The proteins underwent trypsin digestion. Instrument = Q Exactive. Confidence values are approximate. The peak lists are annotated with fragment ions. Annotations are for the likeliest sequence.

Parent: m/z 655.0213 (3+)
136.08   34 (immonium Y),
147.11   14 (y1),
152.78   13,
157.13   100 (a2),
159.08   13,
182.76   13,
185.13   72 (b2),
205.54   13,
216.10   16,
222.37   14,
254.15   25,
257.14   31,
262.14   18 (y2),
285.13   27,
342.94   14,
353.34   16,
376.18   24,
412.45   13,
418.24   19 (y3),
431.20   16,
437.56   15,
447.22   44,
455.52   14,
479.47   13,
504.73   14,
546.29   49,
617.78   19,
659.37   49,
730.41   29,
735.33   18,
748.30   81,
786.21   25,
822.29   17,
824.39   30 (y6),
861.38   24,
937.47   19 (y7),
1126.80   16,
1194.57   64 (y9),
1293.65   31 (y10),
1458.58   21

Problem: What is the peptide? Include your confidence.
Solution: AILGTLTVEQIYQDRDK [99%]
Apparently also in the isolation window: HFSGFGDISTNAAIVANDK/3 at m/z 655.32, with b2 at 285.13, y3 at 376.18, y4 at 447.22, y5 at 546.29, y6 at 659.37, y7 at 730.41, b7 at 748.30, b8 at 861.38